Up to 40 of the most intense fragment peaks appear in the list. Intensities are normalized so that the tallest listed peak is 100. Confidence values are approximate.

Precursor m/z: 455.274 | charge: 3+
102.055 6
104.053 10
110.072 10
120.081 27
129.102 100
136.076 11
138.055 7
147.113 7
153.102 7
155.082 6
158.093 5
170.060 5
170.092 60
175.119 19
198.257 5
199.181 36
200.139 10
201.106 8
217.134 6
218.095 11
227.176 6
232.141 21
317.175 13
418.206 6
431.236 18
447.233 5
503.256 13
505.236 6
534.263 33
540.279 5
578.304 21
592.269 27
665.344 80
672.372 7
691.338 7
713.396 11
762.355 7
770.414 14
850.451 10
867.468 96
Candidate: LLAAKPGPIGQGNK
Estimated probability: 90%
Mods: none
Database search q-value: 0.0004
Protein: Coiled-coil domain-containing protein 72 homolog (A0A5K4FDR8)
Position in protein: 45-58
Stretches of unproven order: A3-K5, P8-I9, G10-N13
Fragment annotation:
y1 +K	147.113
y5	503.256
y7 +PI	713.396
y8 +G	770.414
y9 +P	867.468
b2 +LL	227.176
y1-H2O	129.102
a2	199.181

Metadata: Species of origin: Schistosoma mansoni. Sample conditions: material: esophageal fragment; time: adult, 45 days after mouse infection. The proteins were cleaved with trypsin.